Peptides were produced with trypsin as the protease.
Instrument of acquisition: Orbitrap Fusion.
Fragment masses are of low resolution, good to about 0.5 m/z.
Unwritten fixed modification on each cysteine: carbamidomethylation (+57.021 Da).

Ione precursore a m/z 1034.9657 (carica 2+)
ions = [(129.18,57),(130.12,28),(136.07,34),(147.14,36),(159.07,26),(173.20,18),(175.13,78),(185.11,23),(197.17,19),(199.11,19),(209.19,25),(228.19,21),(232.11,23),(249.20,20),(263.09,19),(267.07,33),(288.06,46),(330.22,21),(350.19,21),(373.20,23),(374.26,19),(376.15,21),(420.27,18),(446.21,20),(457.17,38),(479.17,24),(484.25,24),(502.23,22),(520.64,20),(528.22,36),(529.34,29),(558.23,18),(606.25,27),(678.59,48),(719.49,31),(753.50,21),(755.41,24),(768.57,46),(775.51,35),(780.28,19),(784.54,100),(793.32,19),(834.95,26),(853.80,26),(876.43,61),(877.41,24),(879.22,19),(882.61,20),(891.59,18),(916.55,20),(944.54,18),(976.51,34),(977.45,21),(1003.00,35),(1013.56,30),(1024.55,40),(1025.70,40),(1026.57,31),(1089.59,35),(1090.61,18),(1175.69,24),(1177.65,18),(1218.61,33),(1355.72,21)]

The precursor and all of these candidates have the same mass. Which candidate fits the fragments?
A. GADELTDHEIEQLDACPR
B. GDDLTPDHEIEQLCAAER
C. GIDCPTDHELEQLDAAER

B, namely GDDLTPDHEIEQLCAAER. Counting the matched b and y ions gives 5 for A, 15 for B and 3 for C.

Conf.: 0.99
Marked peaks: 175.13 -> y1 | 446.21 -> y4 | 606.25 -> y5 | 719.49 -> y6 | 976.51 -> y8 | 1089.59 -> y9 | 1218.61 -> y10 | 1355.72 -> y11 | 678.59 -> y11++ | 784.54 -> y13++ | 834.95 -> y14++ | 891.59 -> y15++ | 173.20 -> b2 | 288.06 -> b3 | 502.23 -> b5 | 882.61 -> y15-H2O++ | 484.25 -> b5-H2O | 373.20 -> a4 | 1025.70 -> parent-H2O++ | 977.45 -> y8 iso1 | 1090.61 -> y9 iso1